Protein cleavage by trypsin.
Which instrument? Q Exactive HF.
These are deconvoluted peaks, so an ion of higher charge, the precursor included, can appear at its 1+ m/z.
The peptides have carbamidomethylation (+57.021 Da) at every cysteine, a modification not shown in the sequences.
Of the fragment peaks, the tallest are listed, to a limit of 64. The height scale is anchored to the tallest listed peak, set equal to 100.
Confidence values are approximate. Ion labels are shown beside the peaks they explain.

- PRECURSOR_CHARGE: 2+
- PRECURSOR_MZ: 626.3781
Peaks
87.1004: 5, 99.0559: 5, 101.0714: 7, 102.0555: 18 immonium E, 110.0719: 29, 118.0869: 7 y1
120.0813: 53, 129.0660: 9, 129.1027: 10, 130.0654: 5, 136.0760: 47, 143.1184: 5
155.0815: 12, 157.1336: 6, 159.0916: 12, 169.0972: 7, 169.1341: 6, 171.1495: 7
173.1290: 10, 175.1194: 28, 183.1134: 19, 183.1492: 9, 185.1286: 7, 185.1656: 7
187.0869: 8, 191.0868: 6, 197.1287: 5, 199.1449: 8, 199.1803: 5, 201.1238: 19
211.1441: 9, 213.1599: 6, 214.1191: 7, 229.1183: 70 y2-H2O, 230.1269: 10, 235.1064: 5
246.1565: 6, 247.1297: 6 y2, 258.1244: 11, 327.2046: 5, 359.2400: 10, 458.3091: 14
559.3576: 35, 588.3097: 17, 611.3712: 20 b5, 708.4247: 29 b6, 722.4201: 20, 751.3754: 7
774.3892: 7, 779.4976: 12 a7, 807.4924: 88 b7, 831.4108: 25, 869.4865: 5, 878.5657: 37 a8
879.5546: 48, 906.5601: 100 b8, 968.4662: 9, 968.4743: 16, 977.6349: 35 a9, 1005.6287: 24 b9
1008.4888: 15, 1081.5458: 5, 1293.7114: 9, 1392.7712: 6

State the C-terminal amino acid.
Valine, i.e. V.

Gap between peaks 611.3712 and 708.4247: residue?
Gap of 97.0535 observed, consistent with residue mass 97.0528 for proline (P).

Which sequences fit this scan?
1. RPMILPVVVEV (confidence 0.99)